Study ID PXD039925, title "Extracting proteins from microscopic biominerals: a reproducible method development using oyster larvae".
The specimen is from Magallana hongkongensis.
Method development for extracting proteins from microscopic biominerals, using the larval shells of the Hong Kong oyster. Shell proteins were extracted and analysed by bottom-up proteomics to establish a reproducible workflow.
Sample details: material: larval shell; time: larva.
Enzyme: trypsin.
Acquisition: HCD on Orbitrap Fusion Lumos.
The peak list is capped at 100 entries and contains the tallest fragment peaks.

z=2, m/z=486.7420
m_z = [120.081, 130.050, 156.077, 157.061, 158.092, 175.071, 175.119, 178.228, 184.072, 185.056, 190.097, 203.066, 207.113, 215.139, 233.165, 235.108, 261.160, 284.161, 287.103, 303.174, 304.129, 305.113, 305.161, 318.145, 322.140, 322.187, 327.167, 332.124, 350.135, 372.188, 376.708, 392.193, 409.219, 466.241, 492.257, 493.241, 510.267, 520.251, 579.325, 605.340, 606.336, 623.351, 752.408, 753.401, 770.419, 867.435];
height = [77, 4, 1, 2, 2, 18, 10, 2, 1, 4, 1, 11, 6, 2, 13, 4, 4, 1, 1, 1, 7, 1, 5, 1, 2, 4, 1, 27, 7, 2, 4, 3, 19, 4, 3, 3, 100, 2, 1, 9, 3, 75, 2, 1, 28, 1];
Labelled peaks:
175.119  y1 +R
322.187  y2 +F
409.219  y3 +S
510.267  y4 +T
623.351  y5 +L
770.419  y6 +F
203.066  b2 +DS
350.135  b3 +F
158.092  y1-17
305.161  y2-17
392.193  y3-17
492.257  y4-18
493.241  y4-17
605.340  y5-18
303.174  y5-18^2
752.408  y6-18
376.708  y6-18^2
185.056  b2-18
332.124  b3-18
175.071  a2
322.140  a3
207.113  internal-SF-28
215.139  internal-LT
233.165  internal-FL-28
235.108  internal-SF
261.160  internal-FL
120.081  imm F
Suggested sequence: DSFLTSFR
Assignment confidence: near certain
PTMs: none | Calculated mass: 971.4712 Da | Cleavages seen: 6 of 7 | Neutral mass: 971.469 Da | Residues the ladder does not order: D1-S2